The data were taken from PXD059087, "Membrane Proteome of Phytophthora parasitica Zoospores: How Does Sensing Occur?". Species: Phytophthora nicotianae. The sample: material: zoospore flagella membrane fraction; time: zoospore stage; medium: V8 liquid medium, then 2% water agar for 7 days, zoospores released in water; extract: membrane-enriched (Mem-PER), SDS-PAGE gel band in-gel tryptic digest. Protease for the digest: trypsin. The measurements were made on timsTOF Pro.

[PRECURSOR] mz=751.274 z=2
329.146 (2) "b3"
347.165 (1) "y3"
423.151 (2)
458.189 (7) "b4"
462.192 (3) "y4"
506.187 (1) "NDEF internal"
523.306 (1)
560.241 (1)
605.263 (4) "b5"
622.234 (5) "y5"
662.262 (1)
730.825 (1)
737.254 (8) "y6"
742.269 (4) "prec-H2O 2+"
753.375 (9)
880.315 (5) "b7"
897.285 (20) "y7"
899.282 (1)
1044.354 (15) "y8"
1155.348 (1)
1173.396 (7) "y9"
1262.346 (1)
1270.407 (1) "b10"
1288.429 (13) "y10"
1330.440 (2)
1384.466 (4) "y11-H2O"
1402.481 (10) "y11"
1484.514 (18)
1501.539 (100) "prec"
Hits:
  VNDEFC[Carbamidomethyl]DC[Carbamidomethyl]DDGR 0.99
Chemical formula: C57H84N18O26S2
Monoisotopic mass: 1500.5246 Da
Explained intensity: 85%
Bonds covered: 10 of 11
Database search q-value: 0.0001
Order not fixed by the main ion series: G11-R12